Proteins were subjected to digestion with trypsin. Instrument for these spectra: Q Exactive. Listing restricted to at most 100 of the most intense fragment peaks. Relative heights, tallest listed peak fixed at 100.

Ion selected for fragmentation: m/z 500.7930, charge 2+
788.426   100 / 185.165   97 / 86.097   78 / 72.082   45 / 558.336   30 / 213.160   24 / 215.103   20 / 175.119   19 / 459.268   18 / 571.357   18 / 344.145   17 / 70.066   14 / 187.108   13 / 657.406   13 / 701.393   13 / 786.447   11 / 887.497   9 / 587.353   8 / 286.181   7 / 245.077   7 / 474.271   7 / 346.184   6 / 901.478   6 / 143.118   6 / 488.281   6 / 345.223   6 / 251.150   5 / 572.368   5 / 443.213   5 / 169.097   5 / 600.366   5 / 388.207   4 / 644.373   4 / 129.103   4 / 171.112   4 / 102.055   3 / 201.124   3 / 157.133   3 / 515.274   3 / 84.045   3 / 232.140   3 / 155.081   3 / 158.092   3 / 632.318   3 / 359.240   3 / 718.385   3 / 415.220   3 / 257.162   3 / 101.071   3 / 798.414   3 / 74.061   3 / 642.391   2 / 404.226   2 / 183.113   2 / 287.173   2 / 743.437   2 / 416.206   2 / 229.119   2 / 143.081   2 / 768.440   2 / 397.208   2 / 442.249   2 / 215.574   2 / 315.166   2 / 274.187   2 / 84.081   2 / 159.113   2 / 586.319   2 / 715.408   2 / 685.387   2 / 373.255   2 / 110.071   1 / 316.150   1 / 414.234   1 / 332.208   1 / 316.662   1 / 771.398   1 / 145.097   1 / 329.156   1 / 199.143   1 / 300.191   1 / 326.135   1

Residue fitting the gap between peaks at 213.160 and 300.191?
A difference of 87.031 is observed; it matches serine (S), residue mass 87.032.

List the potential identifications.
IVSGGIEAVR 99%

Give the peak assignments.
175.119: y(1); 274.187: y(2); 345.223: y(3); 474.271: y(4); 587.353: y(5); 644.373: y(6); 701.393: y(7); 788.426: y(8); 887.497: y(9); 213.160: b(2); 300.191: b(3); 414.234: b(5); 158.092: y(1)-NH3; 257.162: y(2)-NH3; 771.398: y(8)-NH3; 185.165: a(2); 143.118: GI-CO internal; 159.113: VS-CO internal; 169.097: VS-H2O internal; 171.112: GI internal; 187.108: VS internal; 315.166: SGGI internal; 72.082: imm. V; 84.045: imm. E-H2O; 86.097: imm. L/I; 102.055: imm. E

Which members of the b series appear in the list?
b2, b3 and b5.

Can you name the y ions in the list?
y1, y2, y3, y4, y5, y6, y7, y8 and y9.

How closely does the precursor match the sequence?
We calculate m/z 500.7929, so the error is +0.2 ppm.